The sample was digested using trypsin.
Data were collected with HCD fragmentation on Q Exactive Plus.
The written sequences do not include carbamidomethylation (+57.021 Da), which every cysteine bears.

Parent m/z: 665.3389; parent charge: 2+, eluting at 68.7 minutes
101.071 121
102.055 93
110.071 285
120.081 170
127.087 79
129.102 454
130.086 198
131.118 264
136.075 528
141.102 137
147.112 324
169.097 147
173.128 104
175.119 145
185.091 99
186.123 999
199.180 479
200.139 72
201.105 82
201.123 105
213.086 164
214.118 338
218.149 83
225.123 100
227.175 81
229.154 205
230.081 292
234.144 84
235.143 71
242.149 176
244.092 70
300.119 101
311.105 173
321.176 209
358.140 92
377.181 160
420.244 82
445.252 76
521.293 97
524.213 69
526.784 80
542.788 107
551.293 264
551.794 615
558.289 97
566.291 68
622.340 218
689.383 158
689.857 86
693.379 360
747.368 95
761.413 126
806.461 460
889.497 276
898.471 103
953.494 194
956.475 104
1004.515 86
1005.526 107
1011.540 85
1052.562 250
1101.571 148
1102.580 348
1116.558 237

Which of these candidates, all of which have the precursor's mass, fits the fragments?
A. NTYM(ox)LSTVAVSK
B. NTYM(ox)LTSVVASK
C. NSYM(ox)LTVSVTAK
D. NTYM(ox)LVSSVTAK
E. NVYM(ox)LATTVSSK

Final answer: E, NVYM(ox)LATTVSSK. Per candidate, the matched b and y ions number 2 for A, 2 for B, 2 for C, 2 for D and 13 for E.

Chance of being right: 0.99
Peak assignments: 186.123 -> a2 | 136.075 -> Y immonium | 806.461 -> y8 | 129.102 -> y1-18 | 693.379 -> y7 | 214.118 -> b2 | 147.112 -> y1 | 889.497 -> y9-64 | 1052.562 -> y10-64 | 1116.558 -> y10 | 622.340 -> y6 | 321.176 -> y3 | 130.086 -> y1-17 | 953.494 -> y9 | 377.181 -> b3 | 521.293 -> y5 | 234.144 -> y2 | 420.244 -> y4 | 524.213 -> b4